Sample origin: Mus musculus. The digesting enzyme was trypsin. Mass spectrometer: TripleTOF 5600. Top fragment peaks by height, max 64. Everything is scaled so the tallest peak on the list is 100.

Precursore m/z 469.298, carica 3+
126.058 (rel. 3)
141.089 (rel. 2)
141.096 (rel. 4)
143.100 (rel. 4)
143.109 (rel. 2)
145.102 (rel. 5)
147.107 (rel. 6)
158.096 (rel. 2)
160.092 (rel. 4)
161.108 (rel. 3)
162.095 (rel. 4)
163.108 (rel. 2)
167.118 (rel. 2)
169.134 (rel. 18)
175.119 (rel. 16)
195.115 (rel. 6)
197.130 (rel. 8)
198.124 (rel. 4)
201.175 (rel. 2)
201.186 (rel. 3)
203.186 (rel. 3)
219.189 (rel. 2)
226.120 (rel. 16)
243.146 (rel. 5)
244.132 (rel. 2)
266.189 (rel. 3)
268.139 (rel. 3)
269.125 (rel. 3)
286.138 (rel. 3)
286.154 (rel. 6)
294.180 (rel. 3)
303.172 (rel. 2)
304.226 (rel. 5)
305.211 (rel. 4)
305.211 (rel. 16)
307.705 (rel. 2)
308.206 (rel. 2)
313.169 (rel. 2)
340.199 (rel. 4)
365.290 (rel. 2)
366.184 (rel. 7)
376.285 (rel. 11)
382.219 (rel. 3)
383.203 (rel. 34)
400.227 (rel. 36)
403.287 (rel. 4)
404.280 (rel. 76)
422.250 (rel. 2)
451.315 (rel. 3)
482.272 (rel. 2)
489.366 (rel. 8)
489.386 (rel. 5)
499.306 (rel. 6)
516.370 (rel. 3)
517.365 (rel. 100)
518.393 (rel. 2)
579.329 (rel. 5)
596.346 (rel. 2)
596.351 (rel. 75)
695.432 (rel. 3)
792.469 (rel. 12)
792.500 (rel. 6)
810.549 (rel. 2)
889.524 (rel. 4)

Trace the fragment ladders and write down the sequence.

Converting the precursor at m/z 469.298 (3+) to neutral mass gives 1404.872 Da.

From the C-terminus, the y series, with water plus one proton (19.018) as its origin:
y1 175.119: +156.101 = R
y2 303.172: +128.053 = Q
y3 400.227: +97.055 = P
y4 499.306: +99.079 = V
y5 596.351: +97.045 = P
y6 695.432: +99.081 = V
y7 792.469: +97.037 = P
y8 889.524: +97.055 = P
From: last y ion; to: whole peptide (MH+); difference: 516.36 = possibly L/I + V, after taking off the terminal +304.21 (order not shown)

The b ions, taken from the N-terminus, build up from a proton (1.007):
b1 404.280: +403.273 = V with the terminal +304.21
b2 517.365: +113.085 = L/I
b ion 810.549: +293.184 = an unread stretch

Match: (+304.21)-VLPPVPVPQR, calculated mass 1404.876 Da. Note that the steps do not separate L from I.

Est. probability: 99%
Annotation: 167.118 is internal-PP-CO, 169.134 is internal-PV-CO, 175.119 is y1+, 195.115 is internal-PP, 197.130 is internal-PV, 198.124 is internal-PQ-CO, 226.120 is internal-PQ, 286.154 is y2-NH3+, 294.180 is internal-PPV, 303.172 is y2+, 305.211 is tag ion, 376.285 is a1+, 382.219 is y3-H2O+, 383.203 is y3-NH3+, 400.227 is y3+, 404.280 is b1+, 482.272 is y4-NH3+, 489.366 is a2+, 499.306 is y4+, 517.365 is b2+, 579.329 is y5-NH3+, 596.351 is y5+, 695.432 is y6+, 792.469 is y7+, 810.549 is b5+, 889.524 is y8+